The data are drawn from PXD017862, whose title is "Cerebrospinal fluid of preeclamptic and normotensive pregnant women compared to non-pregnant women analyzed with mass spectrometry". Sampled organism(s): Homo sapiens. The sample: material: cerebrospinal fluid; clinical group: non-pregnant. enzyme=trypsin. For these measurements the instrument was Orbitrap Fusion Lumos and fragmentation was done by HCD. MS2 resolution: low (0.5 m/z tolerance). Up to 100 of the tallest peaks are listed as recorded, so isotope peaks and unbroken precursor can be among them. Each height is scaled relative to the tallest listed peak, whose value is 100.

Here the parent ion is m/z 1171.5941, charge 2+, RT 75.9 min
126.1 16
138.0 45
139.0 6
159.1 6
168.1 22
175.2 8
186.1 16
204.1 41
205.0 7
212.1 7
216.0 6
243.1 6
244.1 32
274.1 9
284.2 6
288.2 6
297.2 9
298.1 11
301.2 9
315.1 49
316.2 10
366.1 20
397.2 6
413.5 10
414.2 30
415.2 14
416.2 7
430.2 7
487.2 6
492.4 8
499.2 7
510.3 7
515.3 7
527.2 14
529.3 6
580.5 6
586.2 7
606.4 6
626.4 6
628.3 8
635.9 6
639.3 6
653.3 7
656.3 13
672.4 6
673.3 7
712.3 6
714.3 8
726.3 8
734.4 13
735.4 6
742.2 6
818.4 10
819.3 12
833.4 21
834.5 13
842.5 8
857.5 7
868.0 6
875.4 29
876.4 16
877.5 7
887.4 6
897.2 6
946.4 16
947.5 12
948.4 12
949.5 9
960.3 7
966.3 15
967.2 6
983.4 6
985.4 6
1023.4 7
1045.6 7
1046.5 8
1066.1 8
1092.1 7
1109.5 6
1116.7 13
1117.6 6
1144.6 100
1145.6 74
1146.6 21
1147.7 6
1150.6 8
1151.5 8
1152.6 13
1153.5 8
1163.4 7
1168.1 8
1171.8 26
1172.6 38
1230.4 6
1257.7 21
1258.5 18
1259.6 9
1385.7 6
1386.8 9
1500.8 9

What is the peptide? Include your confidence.
NEAVLEWDQLPVDVQNGFIR
Posterior probability: 99%

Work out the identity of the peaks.
1144.6 y10, 1145.6 y10 isotope, 315.1 b3, 244.1 b2, 414.2 b4, 1257.7 y11, 833.4 y7, 527.2 b5, 656.3 b6, 834.5 y7 isotope, 734.4 y6, 298.1 b3-NH3, 1500.8 y13, 297.2 b3-H2O, 175.2 y1, 842.5 b7, 492.4 y4, 628.3 a6, 510.3 b5-NH3, 397.2 b4-NH3, 159.1 Imm-W, 639.3 b6-NH3, 606.4 y5, 288.2 y2, 1385.7 y12, 735.4 y6 isotope, 216.0 a2

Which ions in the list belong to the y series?
y1, y2, y4, y5, y6, y7, y10, y11, y12 and y13.

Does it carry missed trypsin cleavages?
The peptide contains none.

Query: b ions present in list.
b2, b3, b4, b5, b6 and b7.